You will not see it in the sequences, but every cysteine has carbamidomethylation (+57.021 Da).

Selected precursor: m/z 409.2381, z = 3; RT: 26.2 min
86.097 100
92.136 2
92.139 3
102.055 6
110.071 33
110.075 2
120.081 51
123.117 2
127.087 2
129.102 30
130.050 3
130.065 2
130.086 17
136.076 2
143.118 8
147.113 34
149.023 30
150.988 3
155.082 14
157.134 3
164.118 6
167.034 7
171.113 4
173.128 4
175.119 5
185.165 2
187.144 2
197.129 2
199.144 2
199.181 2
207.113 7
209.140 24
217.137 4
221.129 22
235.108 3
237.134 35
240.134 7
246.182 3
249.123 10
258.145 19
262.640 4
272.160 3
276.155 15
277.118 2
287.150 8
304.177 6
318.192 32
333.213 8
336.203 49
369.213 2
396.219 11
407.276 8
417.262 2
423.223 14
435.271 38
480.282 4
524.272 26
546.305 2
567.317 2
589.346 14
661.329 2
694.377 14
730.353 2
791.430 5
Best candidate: HVVVPGITFEK
Match probability: 99%
Molecular formula: C58H92N14O15
Calculated mass: 1224.6867 Da
Error: +4.7 ppm
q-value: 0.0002
Observed mass: 1224.692 Da
Interpreted peaks:
mz,ion
86.097,immonium L/I
102.055,immonium E
110.071,immonium H
120.081,immonium F
127.087,int PG-CO
129.102,y1-H2O
130.086,y1-NH3
143.118,int GI-CO
147.113,y1
155.082,int PG
171.113,int GI
197.129,int VP
199.144,int VV
209.140,a2
221.129,int TF-CO
237.134,b2
249.123,int TF
258.145,y2-H2O
262.640,y4++
272.160,int GIT
276.155,y2
277.118,int FE
318.192,b3-H2O
336.203,b3
369.213,int PGIT
396.219,y7++
407.276,a4
417.262,b4-H2O
423.223,y3
435.271,b4
524.272,y4
589.346,b6
694.377,y6
791.430,y7
Likely interfering peptide: FRIEDSFSVK (3+, m/z 409.88): y2 246.182, b2 304.177, y3 333.213, y4 480.282, b4 546.305, y5 567.317, b5 661.329

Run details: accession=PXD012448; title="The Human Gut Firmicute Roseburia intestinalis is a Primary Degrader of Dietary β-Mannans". Species sampled: Roseburia intestinalis L1-82. The sample: strain: L1-82; genome: PRJNA30005; medium: YCFA with 0.5% acetylated galactoglucomannan; time: mid-exponential phase. The peptides result from digestion with trypsin. Which instrument and fragmentation? Q Exactive and HCD.